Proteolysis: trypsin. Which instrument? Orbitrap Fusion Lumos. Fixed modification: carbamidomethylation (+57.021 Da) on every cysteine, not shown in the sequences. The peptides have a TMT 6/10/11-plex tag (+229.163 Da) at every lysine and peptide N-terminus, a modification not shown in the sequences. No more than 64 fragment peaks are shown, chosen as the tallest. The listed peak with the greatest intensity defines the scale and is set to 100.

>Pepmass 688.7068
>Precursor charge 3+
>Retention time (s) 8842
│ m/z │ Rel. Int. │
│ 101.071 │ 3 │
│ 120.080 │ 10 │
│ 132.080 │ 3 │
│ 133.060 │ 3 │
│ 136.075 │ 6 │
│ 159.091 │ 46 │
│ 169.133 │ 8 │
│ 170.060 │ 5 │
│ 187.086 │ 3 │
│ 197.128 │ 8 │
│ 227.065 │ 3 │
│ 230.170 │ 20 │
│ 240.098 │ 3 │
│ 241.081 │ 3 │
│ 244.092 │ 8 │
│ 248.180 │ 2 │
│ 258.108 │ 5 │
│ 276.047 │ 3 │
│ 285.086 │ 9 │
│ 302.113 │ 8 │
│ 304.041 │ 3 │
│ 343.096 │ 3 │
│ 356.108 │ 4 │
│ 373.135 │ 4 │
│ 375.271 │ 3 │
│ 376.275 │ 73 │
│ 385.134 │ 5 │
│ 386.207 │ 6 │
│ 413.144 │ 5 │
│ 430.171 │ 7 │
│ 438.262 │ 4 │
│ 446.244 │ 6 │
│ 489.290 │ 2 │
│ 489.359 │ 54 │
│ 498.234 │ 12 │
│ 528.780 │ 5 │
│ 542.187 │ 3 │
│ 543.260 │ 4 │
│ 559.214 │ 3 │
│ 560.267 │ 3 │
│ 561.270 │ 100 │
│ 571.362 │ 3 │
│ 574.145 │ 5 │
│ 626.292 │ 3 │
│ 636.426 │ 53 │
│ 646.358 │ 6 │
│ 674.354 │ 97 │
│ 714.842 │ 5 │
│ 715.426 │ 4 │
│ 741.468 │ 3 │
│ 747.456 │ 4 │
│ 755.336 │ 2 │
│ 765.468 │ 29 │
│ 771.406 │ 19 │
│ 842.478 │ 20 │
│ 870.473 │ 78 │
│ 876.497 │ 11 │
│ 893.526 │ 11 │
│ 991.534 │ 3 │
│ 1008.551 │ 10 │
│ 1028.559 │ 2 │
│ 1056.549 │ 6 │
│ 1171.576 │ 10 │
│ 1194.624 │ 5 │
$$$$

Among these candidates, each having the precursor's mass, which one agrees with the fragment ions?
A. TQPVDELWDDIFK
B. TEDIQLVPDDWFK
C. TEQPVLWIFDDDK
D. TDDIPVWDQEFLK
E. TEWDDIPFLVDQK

D, i.e. TDDIPVWDQEFLK. Tally of matched b and y ions: 2 for A, 1 for B, 1 for C, 14 for D and 1 for E.

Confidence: very high
What each peak is: 561.270 is b_3, 674.354 is b_4, 870.473 is b_6, 376.275 is y_1, 489.359 is y_2, 636.426 is y_3, 159.091 is immonium W, 765.468 is y_4, 842.478 is a_6, 230.170 is whole tag, 771.406 is b_5, 498.234 is int(PVWD), 893.526 is y_5, 876.497 is y_5-NH3, 1171.576 is b_8, 1008.551 is y_6, 120.080 is immonium F, 302.113 is int(WD), 244.092 is int(DQ), 169.133 is int(PV-CO), 197.128 is int(PV), 430.171 is int(WDQ), 1056.549 is b_7, 446.244 is b_2, 646.358 is a_4, 1194.624 is y_7, 258.108 is int(QE), 438.262 is y_5-H2O 2+, 373.135 is int(DQE), 747.456 is y_4-H2O, 543.260 is b_3-H2O, 101.071 is immonium Q, 240.098 is int(QE-H2O), 626.292 is int(PVWDQ), 559.214 is int(WDQE), 991.534 is y_6-NH3, 755.336 is int(PVWDQE), 1028.559 is a_7